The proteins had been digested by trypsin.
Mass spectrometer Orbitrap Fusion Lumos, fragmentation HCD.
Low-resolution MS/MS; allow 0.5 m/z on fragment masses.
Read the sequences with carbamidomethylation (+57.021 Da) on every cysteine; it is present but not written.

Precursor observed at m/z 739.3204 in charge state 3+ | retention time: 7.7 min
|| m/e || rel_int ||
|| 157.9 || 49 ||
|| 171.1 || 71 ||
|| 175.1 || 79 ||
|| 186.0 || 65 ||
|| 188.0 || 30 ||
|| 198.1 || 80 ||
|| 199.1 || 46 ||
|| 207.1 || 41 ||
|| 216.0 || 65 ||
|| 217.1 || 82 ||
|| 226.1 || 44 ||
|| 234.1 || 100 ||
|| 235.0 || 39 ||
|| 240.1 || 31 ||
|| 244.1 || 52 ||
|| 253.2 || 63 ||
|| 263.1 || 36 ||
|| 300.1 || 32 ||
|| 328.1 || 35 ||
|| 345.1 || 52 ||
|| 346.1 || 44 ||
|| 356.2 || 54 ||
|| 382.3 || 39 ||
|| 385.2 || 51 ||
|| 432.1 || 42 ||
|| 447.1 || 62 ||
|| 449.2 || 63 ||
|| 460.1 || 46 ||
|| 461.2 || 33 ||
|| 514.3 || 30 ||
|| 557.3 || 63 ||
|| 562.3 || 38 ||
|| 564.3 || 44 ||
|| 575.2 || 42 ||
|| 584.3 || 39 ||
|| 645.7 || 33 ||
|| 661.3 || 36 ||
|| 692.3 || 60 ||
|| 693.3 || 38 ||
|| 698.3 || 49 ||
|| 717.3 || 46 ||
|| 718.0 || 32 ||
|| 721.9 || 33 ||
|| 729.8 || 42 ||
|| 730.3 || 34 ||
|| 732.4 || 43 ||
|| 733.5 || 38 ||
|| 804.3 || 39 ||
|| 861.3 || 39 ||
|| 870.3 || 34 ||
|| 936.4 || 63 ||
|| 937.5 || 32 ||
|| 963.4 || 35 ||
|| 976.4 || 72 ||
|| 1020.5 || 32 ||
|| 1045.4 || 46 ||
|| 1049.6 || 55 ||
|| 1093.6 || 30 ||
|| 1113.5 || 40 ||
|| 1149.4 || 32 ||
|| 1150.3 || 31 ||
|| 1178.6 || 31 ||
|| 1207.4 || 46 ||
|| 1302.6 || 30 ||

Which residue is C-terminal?
Lysine (K)

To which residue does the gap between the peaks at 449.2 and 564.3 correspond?
The spacing of 115.1 matches aspartate (D), whose residue mass is 115.0.

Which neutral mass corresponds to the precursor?
Evaluating 3 × (m/z − 1.00728) gives 2214.939 Da.

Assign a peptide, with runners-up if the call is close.
1. QSFDDNDSEELEDKDSKSK, almost certain

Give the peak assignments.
{"188.0": "a2", "198.1": "b2-H2O", "216.0": "b2", "234.1": "y2", "449.2": "y4", "564.3": "y5", "575.2": "b5-H2O or b10-H2O^2+", "584.3": "b10^2+", "692.3": "y6", "698.3": "y12^2+", "870.3": "y15^2+", "936.4": "y8", "937.5": "y8 iso1", "1049.6": "y9", "1178.6": "y10"}

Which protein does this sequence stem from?
Eukaryotic translation initiation factor 5B (EIF5B, O60841), residues 106 to 124.